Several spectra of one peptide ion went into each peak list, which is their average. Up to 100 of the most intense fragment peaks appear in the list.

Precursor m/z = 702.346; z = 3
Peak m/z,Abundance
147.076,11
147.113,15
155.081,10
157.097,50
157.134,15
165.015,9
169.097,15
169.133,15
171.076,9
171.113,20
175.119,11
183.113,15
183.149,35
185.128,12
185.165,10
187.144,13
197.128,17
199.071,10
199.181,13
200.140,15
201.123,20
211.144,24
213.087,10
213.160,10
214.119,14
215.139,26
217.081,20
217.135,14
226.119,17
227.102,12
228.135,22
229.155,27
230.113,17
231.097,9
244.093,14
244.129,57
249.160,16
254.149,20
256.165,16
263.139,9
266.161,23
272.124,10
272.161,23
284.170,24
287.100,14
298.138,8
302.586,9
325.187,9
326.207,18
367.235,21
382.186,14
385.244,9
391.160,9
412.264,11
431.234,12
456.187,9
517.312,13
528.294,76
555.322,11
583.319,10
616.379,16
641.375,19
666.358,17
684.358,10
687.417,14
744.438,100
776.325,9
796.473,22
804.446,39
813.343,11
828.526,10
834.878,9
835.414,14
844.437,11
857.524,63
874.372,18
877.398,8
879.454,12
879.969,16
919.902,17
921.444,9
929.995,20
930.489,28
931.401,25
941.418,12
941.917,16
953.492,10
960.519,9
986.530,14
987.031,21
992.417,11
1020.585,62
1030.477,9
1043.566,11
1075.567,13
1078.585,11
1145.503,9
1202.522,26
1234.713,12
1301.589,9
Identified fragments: 147.113 = y1 | 284.170 = y2 | 431.234 = y3 | 528.294 = y4 | 641.375 = y5 | 804.446 = y6 | 960.519 = y8 | 1075.567 = y9 | 287.100 = b2 | 874.372 = b7 | 931.401 = b8 | 1030.477 = b9 | 1145.503 = b10 | 1202.522 = b11 | 1301.589 = b12 | 266.161 = y2-H2O
Leading candidate: (carb)-DQFFHGVGVDGVYLPFHK
Estimated confidence: secure, 99%
Calculated monoisotopic mass: 2104.0167 Da; Share of listed intensity explained: 19%; From protein: NADPH:quinone oxidoreductase MdaB (mdaB, P0AEY5); Taxon: Escherichia coli

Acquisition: The material is from Escherichia coli. Fragmentation by HCD.